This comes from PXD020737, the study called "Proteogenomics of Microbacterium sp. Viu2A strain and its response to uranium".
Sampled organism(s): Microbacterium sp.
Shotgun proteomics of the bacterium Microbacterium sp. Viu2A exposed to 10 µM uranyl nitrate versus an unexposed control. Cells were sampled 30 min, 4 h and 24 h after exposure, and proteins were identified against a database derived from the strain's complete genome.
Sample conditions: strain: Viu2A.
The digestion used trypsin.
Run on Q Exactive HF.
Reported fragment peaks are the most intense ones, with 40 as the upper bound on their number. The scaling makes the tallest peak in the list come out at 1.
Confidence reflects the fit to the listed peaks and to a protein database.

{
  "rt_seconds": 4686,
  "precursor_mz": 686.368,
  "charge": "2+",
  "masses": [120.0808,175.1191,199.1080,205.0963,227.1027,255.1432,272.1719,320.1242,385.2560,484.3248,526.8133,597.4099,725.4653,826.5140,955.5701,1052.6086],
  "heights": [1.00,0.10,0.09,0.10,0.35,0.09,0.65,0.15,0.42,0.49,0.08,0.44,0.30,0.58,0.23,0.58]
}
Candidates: {"FGDPETQIVLPR": "99%"}
PTMs: none | Theoretical neutral mass: 1370.7194 Da | Intensity explained: 96% | Backbone bonds with an ion: 9 of 11 | Source protein: Phosphoribosylamine--glycine ligase (purD, A0AAJ5VC76) | Measured neutral mass: 1370.721 Da
Fragment assignments: 175.1191 y1+ | 272.1719 y2+ | 385.2560 y3+ | 484.3248 y4+ | 597.4099 y5+ | 725.4653 y6+ | 826.5140 y7+ | 1052.6086 y9+ | 526.8133 y9++ | 205.0963 b2+ | 320.1242 b3+ | 255.1432 y2-NH3+ | 199.1080 int. PE-CO | 227.1027 int. PE | 120.0808 F immonium